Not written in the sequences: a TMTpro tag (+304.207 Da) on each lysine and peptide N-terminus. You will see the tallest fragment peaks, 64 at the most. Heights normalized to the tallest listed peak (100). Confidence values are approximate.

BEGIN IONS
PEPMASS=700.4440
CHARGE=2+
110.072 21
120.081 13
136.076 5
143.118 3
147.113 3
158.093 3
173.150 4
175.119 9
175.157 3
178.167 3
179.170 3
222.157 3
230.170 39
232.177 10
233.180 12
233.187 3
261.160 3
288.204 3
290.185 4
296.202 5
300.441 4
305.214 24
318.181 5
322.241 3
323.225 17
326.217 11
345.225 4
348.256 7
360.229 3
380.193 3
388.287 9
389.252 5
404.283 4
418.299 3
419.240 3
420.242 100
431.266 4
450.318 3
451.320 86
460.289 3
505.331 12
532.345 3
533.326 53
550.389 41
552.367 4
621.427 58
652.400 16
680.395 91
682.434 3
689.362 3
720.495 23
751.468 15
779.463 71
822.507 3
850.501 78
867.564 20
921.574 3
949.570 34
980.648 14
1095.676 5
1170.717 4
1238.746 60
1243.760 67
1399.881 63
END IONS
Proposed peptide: DIFVAVK
Assignment confidence: 0.99
Close rivals: none
PTMs: only the fixed ones
Formula: C54[13C]14H112N10[15N]4O16
Calculated mass: 1398.8732 Da
Error: +0.2 ppm
Share of listed intensity explained: 70%
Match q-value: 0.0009
Measured neutral mass: 1398.873 Da
Order not shown by the fragments: none
Assignments:
420.242 → b1
680.395 → b3
451.320 → y1
850.501 → b5
779.463 → b4
1399.881 → precursor
621.427 → y3
533.326 → b2
550.389 → y2
949.570 → b6
305.214 → tag ion
720.495 → y4
867.564 → y5
652.400 → a3
751.468 → a4
980.648 → y6
120.081 → F immonium
505.331 → a2
318.181 → int(FVA)
431.266 → int(IFVA)
822.507 → a5
921.574 → a6
360.229 → int(IFV)
261.160 → int(IF)

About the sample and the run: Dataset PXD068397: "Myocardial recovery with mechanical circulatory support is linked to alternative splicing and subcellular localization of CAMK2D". Sample from Homo sapiens. enzyme=trypsin. Recorded on Q Exactive HF-X. Processing: isotope clusters collapsed and converted to charge 1; other peaks left as measured.